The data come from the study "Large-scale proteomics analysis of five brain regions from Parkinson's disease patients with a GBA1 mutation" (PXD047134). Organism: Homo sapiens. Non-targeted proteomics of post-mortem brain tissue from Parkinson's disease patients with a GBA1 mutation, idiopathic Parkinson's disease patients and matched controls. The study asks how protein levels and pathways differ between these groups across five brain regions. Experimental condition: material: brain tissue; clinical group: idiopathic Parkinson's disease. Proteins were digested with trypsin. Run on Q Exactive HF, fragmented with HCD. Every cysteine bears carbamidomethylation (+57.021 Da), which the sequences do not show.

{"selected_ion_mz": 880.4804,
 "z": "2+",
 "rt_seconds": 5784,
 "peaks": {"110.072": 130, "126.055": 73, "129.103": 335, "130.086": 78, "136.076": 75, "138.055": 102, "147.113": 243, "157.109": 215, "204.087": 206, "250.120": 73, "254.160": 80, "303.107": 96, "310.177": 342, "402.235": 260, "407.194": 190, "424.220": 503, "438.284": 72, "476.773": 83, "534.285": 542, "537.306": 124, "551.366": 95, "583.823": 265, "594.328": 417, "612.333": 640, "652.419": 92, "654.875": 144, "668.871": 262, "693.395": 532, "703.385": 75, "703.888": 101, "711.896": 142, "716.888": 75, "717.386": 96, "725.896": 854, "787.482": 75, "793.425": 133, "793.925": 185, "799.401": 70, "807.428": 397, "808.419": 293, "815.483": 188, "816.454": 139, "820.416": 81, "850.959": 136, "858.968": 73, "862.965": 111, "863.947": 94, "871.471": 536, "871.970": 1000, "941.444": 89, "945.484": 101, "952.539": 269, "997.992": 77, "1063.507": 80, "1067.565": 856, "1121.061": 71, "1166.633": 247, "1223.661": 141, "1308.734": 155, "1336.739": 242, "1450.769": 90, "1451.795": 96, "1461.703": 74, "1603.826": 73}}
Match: RPAILTYHDVGLNYK, probability 0.99
PTMs: none; Chemical formula: C81H126N22O22; Mass error: +2.6 ppm; Explained intensity: 79%; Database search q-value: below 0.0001; Protein: Protein NDRG2 (NDRG2, Q9UN36); Location: 62-76; Species: Homo sapiens; Order not shown by the fragments: A3-I4
Labelled peaks: y1 147.113; y2 310.177; y3 424.220; y4 537.306; y5 594.328; y6 693.395; y7 808.419; y8 945.484; y14 1603.826; b2 254.160; b4 438.284; b5 551.366; b6 652.419; b7 815.483; b8 952.539; b8++ 476.773; b9 1067.565; b9++ 534.285; b10 1166.633; b10++ 583.823; b11 1223.661; b11++ 612.333; b12 1336.739; b12++ 668.871; b13 1450.769; b13++ 725.896; b14++ 807.428; y1-H2O 129.103; y1-NH3 130.086; y3-NH3 407.194; y14-H2O++ 793.425; y14-NH3++ 793.925; b13-H2O++ 716.888; b13-NH3++ 717.386; a7 787.482; prec-H2O++ 871.471; prec-NH3++ 871.970; imm(H) 110.072; imm(Y) 136.076